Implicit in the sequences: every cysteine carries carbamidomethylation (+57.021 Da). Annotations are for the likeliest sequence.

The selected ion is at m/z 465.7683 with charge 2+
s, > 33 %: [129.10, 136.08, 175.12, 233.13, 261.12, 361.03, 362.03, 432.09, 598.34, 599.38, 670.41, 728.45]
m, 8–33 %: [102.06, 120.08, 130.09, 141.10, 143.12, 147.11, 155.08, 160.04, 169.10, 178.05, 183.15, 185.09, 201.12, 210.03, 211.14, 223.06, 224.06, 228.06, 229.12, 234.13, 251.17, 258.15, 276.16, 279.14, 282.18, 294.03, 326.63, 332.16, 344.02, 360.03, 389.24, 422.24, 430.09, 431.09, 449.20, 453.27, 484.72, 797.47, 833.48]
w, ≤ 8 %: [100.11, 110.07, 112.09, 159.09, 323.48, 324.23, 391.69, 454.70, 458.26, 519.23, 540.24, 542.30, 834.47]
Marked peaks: 233.13 a2, 599.38 y5, 261.12 b2, 136.08 immonium Y, 670.41 y6, 129.10 y1-18, 147.11 y1, 332.16 b3, 102.06 immonium E, 833.48 y7, 389.24 y3, 130.09 y1-17, 276.16 y2, 453.27 internal PLLE, 282.18 internal APL, 258.15 y2-18, 542.30 b5, 324.23 internal PLL
Proposed peptide: PYAPLLEK (secure)
Modified residues: none; Chemical formula: C45H71N9O12; Calculated monoisotopic mass: 929.5222 Da; Error: -0.2 ppm; Backbone bonds with an ion: 6 of 7; Observed mass: 929.522 Da; Termini: one end was not made by the enzyme

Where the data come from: Digest: trypsin. Which instrument? Orbitrap Fusion. Where isotope peaks gave a fragment's charge, it was converted to its singly charged m/z.